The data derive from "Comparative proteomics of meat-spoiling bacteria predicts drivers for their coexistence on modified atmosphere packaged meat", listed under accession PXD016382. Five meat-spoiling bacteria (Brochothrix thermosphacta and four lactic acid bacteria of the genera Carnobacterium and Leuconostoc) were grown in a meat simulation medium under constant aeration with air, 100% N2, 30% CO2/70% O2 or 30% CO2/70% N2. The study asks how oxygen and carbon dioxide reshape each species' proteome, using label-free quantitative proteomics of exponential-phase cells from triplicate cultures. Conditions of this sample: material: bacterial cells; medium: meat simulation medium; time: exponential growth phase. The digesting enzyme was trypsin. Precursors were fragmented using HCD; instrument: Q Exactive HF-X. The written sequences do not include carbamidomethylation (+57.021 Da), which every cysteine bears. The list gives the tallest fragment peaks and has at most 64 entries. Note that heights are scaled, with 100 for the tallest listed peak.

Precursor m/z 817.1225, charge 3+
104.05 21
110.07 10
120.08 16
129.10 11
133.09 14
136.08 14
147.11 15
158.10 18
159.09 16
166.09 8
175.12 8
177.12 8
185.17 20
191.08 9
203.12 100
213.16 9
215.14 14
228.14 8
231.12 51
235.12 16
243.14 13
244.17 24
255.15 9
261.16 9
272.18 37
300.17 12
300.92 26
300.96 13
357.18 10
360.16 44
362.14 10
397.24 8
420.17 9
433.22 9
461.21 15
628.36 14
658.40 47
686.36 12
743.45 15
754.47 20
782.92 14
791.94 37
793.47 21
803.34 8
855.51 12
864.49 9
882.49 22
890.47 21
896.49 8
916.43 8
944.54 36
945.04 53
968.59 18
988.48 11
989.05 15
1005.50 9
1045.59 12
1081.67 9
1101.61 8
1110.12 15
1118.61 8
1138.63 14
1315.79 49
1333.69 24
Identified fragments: 203.12 (a2), 231.12 (b2), 1315.79 (y12), 658.40 (y12++), 360.16 (b3), 244.17 (y2), 882.49 (y16++), 104.05 (M immonium), 754.47 (y7), 968.59 (y9), 235.12 (PH internal), 989.05 (y18++), 743.45 (y14++), 147.11 (y1), 1110.12 (y20++), 215.14 (LT internal), 136.08 (Y immonium), 243.14 (EL internal), 1045.59 (y19++), 855.51 (y8), 686.36 (b6), 129.10 (y1-H2O), 110.07 (H immonium), 357.18 (ELN internal), 1081.67 (y10), 228.14 (LN internal), 1101.61 (y20-NH3++)
Possible sequences:
* MVELNVYN(deam)GIPHLLTPVVTNPK [0.95]
Formula: C112H181N27O32S | Calculated mass: 2448.3087 Da | Matched intensity: 51% | Bonds covered: 12 of 21 | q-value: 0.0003 | Neutral mass: 2448.346 Da